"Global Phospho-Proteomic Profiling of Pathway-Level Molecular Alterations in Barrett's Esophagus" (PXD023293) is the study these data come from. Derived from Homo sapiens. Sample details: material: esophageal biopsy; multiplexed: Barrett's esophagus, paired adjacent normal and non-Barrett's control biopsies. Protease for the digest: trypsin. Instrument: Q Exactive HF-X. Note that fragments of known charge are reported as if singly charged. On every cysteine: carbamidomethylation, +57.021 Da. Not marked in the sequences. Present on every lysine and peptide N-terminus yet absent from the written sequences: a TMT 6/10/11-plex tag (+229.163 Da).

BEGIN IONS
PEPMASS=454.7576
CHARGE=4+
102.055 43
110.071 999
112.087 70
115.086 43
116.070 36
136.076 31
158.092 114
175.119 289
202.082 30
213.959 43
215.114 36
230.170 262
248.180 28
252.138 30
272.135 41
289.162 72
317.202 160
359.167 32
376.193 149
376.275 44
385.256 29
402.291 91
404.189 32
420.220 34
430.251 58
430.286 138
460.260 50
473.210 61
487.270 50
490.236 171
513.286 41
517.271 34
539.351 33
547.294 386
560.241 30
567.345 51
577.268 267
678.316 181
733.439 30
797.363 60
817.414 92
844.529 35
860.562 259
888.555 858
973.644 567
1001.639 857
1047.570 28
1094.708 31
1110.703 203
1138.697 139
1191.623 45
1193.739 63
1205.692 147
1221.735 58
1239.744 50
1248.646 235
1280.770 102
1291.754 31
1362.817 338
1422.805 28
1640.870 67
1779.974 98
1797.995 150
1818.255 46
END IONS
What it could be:
1. AETKLHTSNSGGR (confidence 99%)
Precursor error: +0.5 ppm; Explained intensity: 68%; Cleavages seen: 9 of 12; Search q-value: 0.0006; From protein: Marginal zone B- and B1-cell-specific protein (MZB1, Q8WU39); Location: 67-79; Organism: Homo sapiens; Residues the ladder does not order: A1-E2, T3-K4
Explained peaks: {"E immonium": 102.055, "H immonium": 110.071, "R-NH3 immonium": 112.087, "y(1)-NH3": 158.092, "y(1)": 175.119, "internal SN": 202.082, "y(2)-NH3": 215.114, "tag ion": 230.170, "y(3)-NH3": 272.135, "y(3)": 289.162, "y(4)-NH3": 359.167, "y(4)": 376.193, "b(2)": 430.251, "y(5)-NH3": 473.210, "y(5)": 490.236, "b(3)-H2O": 513.286, "y(6)-NH3": 560.241, "y(6)": 577.268, "y(7)": 678.316, "y(8)-H2O": 797.363, "a(4)": 860.562, "b(4)": 888.555, "a(5)": 973.644, "b(5)": 1001.639, "a(6)": 1110.703, "b(6)": 1138.697, "b(7)-H2O": 1221.735, "b(7)": 1239.744, "b(9)-H2O": 1422.805}